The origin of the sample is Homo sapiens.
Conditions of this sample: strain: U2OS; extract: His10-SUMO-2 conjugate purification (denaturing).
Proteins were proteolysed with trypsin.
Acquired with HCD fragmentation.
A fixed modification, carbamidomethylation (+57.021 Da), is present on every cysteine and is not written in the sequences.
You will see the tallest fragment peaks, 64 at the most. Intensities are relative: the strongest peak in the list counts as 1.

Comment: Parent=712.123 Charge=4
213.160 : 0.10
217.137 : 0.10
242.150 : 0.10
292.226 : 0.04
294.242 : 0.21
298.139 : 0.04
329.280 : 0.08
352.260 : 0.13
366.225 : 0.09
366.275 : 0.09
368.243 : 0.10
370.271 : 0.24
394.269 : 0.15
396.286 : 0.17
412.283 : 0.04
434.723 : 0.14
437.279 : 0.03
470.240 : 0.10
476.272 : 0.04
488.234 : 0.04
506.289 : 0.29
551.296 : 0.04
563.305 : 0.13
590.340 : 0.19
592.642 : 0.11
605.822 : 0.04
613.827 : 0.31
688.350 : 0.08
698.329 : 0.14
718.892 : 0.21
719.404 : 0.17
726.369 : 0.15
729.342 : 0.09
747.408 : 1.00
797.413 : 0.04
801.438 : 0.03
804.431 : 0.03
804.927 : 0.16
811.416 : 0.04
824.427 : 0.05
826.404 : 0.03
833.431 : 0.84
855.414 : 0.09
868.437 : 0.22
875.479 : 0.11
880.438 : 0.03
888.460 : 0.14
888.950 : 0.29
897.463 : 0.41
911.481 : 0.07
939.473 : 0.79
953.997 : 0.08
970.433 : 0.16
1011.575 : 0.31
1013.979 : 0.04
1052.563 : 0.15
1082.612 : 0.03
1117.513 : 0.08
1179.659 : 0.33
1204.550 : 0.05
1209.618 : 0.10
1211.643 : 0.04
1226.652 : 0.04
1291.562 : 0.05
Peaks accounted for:
1226.652 y10
613.827 y10++
718.892 y12++ +PL
747.408 y13++ +G
804.927 y14++ +D
833.431 y15++ +G
897.463 y16++ +Q
953.997 y17++ +L
551.296 b6
698.329 b7 +M(+15.99)
811.416 b8 +L
868.437 b9 +G
434.723 b9++
939.473 b10 +A
470.240 b10++
1052.563 b11 +L
1209.618 y10-NH3
824.427 y15-H2O++
888.460 y16-H2O++
888.950 y16-NH3++
875.479 b10-CH4SO
911.481 a10
242.150 int. LQ
298.139 int. PAE
Candidate: AATHGLM(+15.99)LGALQGDGPLPAELEELRNR, probability 90%
Chemical formula: C121H201N37O40S | Theoretical neutral mass: 2844.4552 Da | Intensity explained: 57% | Cleavages seen: 11 of 26 | Neutral mass: 2844.463 Da
Looks chimeric with: LMPAPLLSLPEDK/2 at m/z 712.40, with y4 488.234, y6 688.350, y7 801.438, y9 1011.575, y10 1082.612, y11 1179.659